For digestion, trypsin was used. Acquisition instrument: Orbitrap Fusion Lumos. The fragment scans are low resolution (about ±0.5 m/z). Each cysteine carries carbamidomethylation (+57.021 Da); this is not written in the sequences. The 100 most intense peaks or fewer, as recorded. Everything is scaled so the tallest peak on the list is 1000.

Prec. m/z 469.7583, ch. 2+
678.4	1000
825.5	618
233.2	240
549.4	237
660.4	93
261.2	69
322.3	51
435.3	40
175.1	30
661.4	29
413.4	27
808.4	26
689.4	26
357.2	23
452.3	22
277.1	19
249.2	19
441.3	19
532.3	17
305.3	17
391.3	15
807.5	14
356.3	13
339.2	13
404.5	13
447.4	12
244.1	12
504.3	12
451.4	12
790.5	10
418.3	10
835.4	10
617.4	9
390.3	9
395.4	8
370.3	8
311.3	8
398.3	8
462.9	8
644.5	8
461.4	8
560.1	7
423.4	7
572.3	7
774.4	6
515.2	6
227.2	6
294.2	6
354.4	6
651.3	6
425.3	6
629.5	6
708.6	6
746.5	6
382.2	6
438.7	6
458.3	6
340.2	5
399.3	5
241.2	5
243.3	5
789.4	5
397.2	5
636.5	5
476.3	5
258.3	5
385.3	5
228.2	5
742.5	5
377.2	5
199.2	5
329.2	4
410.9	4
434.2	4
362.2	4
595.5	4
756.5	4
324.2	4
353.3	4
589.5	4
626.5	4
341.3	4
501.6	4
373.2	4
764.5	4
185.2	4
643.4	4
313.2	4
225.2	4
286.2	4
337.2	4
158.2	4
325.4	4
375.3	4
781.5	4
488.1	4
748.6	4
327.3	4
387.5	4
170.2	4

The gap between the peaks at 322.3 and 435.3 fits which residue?
It works out to 113.0, which fits leucine or isoleucine (L/I) (residue mass 113.1).

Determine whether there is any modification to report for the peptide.
Modifications to report: none.

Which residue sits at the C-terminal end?
Arginine, symbol R.

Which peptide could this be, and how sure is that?
#1 LFENLFR - 99%

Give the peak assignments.
175.1 y1, 233.2 a2, 261.2 b2, 322.3 y2, 413.4 y6++, 435.3 y3, 549.4 y4, 660.4 y5-H2O, 678.4 y5, 808.4 y6-NH3, 825.5 y6